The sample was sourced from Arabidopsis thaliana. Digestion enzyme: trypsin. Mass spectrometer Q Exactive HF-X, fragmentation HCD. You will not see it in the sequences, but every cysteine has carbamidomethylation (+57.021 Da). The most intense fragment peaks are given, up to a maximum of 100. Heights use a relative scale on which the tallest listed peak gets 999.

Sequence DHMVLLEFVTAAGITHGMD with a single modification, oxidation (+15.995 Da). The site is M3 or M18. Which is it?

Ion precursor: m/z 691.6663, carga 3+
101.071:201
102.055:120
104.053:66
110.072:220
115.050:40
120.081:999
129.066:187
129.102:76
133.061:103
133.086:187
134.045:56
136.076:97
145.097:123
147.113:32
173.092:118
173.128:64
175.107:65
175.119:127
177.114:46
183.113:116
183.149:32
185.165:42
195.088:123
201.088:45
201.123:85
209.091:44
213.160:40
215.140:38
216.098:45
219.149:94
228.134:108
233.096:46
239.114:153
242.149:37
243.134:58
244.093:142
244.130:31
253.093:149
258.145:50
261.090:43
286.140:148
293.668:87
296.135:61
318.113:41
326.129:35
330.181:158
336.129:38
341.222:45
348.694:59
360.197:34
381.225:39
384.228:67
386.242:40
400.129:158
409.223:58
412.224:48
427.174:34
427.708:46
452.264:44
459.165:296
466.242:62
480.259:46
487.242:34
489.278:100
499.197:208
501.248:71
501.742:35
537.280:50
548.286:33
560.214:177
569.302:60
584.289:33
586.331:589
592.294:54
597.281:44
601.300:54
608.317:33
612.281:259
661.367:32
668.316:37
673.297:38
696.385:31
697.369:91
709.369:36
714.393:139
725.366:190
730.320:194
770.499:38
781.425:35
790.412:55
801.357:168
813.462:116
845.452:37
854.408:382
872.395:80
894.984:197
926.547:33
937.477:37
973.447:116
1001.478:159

The assignment to M3 agrees with y_4 at 459.165, b_5 at 612.281 and b_7 at 854.408, while the assignment to M18 does not. Site = M3; peptide = DHM[Oxidation]VLLEFVTAAGITHGMD.

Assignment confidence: 0.99
Fragment assignments: y_1 = 134.045, y_4 = 459.165, y_5 = 560.214, y_6 = 673.297, y_7 = 730.320, y_8 = 801.357, y_9 = 872.395, y_10 = 973.447, b_2 = 253.093, b_3 = 400.129, b_4 = 499.197, b_5 = 612.281, b_6 = 725.366, b_7 = 854.408, b_7^2 = 427.708, b_8 = 1001.478, b_10^2 = 601.300, b_3-CH4SO = 336.129, b_5-CH4SO = 548.286, b_6-CH4SO = 661.367, b_7-CH4SO = 790.412, b_8-CH4SO = 937.477, b_10-H2O^2 = 592.294, a_5 = 584.289, a_6 = 697.369, internal AG-CO = 101.071, internal AG = 129.066, internal TA-CO = 145.097, internal TA = 173.092, internal VT-CO = 173.128, internal VT-H2O = 183.113, internal VL-CO = 185.165, internal HG = 195.088, internal VT = 201.123, internal VL = 213.160, internal IT = 215.140, internal TH = 239.114, internal AGI = 242.149, internal LE = 243.134, internal TAA = 244.130, internal THG = 296.135, internal HGM = 326.129, internal M[Oxidation]VL = 360.197, internal THGM = 427.174, E immonium = 102.055, M immonium = 104.053, H immonium = 110.072, F immonium = 120.081